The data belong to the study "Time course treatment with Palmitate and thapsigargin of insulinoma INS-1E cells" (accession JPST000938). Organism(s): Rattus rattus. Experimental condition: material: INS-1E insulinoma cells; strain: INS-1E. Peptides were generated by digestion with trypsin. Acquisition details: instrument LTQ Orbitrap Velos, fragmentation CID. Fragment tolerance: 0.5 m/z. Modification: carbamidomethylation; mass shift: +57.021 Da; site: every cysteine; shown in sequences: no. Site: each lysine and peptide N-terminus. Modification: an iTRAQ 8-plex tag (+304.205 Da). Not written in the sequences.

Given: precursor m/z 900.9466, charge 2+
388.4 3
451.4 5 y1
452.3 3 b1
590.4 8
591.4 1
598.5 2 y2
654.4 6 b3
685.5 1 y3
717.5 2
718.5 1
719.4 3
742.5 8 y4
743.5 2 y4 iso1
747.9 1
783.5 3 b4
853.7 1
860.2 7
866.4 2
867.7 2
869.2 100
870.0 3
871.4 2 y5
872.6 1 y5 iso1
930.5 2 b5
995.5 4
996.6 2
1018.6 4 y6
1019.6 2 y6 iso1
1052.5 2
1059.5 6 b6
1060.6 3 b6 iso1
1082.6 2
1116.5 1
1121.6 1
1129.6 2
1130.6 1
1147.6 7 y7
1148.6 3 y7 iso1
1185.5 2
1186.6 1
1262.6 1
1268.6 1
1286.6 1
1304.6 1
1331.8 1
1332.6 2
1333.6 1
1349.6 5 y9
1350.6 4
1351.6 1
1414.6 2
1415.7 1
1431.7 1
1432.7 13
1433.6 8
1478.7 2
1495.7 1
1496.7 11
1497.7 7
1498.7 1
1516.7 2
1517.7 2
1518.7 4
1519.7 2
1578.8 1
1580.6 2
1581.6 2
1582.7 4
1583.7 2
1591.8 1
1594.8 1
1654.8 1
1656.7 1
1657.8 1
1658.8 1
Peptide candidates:
#1 M(+15.99)SDEFEGSFK (prob. 99%)
Mods: oxidation on M1
Theoretical neutral mass: 1799.8861 Da
Precursor mass error: -4.2 ppm
Intensity explained: 21%
Bonds covered: 8 of 9
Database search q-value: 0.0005
Neutral mass: 1799.879 Da